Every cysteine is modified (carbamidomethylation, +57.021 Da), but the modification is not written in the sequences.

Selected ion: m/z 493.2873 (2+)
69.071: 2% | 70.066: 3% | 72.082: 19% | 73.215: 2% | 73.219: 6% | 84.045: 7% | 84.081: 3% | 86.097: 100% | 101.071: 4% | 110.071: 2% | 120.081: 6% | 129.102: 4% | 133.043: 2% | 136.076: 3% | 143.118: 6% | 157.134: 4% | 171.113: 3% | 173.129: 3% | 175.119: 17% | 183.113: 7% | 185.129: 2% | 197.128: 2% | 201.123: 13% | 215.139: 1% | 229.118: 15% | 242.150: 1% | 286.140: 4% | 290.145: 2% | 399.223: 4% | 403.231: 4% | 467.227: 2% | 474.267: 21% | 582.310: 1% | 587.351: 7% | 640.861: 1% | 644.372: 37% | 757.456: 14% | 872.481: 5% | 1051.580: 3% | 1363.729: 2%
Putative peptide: LDIGIALDR
Estimated confidence: 99%
Other possibilities: n/a
Modified residues: none | Precursor mass error: -0.4 ppm | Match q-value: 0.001 | Source protein: Uncharacterized protein (NEMVEDRAFT_v1g247592, A7SV43) | Protein positions: 1135-1143 | Precursor neutral mass: 984.560 Da
Fragment annotation: 86.097: imm. L/I, 143.118: internal-IG-CO, 157.134: internal-IA-CO, 171.113: internal-IG, 175.119: y1, 185.129: internal-IA, 201.123: a2, 229.118: b2, 242.150: internal-GIA, 286.140: internal-DIG, 290.145: y2, 399.223: b4, 403.231: y3, 474.267: y4, 587.351: y5, 644.372: y6, 757.456: y7, 872.481: y8

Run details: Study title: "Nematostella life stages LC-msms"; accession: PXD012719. This one is from Nematostella vectensis. Digestion enzyme: trypsin. The mass spectrometer was Q Exactive. The software merged each recognised isotope cluster into one peak at charge 1.